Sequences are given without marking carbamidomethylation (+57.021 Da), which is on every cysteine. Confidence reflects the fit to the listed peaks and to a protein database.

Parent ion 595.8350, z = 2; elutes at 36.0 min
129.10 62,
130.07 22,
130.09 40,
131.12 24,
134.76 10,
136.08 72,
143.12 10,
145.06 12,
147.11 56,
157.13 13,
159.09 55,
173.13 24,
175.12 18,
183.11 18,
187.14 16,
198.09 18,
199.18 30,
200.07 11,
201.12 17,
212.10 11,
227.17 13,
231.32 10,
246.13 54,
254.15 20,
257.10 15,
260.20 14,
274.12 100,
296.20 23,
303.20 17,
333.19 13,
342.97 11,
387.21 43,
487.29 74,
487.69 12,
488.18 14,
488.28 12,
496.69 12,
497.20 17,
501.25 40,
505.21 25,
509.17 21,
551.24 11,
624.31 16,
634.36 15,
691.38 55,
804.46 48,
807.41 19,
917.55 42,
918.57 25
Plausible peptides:
1. ICLIGFPSVGK [almost certain, 99%]
Precursor mass error: +2.1 ppm; Matched intensity: 49%; Bonds covered: 7 of 10; Observed mass: 1189.655 Da; Order not fixed by the main ion series: I1-C2, P7-S8, V9-G10
What each peak is:
y1-18 129.10
y1-17 130.09
y1 147.11
int. LI-28 199.18
int. LI 227.17
a2 246.13
b2 274.12
y3 303.20
b3 387.21
y5 487.29
y6 634.36
y7 691.38
y8 804.46
y9 917.55

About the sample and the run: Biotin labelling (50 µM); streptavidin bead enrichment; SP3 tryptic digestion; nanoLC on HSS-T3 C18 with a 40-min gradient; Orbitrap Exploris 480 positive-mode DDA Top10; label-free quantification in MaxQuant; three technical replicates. Conditions of this sample: organism: Plasmodium falciparum; strain: NF54; extract: streptavidin pull-down of biotinylated proteins; method: nanoLC-MS/MS Orbitrap Exploris 480 DDA positive mode. Protein digestion was performed with trypsin. Frag. method: HCD.